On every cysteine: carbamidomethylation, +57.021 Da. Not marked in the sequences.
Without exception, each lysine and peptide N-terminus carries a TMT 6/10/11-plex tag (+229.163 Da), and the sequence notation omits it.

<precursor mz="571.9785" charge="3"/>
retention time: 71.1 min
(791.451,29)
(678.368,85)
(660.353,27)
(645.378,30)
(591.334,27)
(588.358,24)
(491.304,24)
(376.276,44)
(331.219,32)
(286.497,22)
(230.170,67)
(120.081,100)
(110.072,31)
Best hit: TPYSIMFGPDK
How sure: almost certain, 99%
Monoisotopic mass: 1712.9213 Da
Cleavages seen: 8 of 10
Source protein: Calmegin (clgn, Q08BY9)
Residues: 184-194
Taxon: Danio rerio
Observed mass: 1712.914 Da
Residues whose order the peaks leave open: P2-Y3, M6-F7
Peak annotations:
ion	m/z
immonium F	120.081
tag ion	230.170
b(1)	331.219
y(1)	376.276
y(2)	491.304
y(3)	588.358
b(3)	591.334
y(4)	645.378
b(4)-H2O	660.353
b(4)	678.368
b(5)	791.451

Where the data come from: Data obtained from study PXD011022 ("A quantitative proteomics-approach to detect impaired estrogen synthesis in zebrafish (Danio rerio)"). Biological source: Danio rerio. Experimental condition: material: testis; time: 21 days exposure. Enzymatic digestion was performed using trypsin. The measurements were made on Q Exactive.